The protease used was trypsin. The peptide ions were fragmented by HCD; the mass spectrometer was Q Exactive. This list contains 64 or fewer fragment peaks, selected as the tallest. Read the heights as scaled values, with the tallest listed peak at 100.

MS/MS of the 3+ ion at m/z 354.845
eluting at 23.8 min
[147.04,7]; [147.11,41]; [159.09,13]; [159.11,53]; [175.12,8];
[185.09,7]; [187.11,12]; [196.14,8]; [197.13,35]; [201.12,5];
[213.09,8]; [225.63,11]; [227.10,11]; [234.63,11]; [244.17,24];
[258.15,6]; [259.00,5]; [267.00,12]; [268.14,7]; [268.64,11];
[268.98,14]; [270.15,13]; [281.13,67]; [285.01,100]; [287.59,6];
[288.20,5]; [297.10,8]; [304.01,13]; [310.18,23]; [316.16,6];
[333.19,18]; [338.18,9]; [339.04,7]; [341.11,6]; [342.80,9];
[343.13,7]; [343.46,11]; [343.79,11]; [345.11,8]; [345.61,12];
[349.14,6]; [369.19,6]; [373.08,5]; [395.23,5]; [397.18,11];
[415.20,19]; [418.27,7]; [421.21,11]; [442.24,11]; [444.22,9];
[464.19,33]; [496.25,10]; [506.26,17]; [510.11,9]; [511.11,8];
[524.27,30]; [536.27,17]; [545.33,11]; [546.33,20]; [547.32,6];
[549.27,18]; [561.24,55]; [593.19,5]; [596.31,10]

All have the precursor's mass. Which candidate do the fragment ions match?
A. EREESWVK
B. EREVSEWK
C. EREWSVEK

Candidate B. Matched ions (b and y): 2 for A, 4 for B and 2 for C.

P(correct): 95%
Fragment annotation: {"y1": 147.11, "imm(W)": 159.09, "b2-H2O": 268.14, "y2-NH3": 316.16, "y2": 333.19, "b3-H2O": 397.18, "b3": 415.20, "y3-H2O": 444.22, "b4-H2O": 496.25, "y4": 549.27}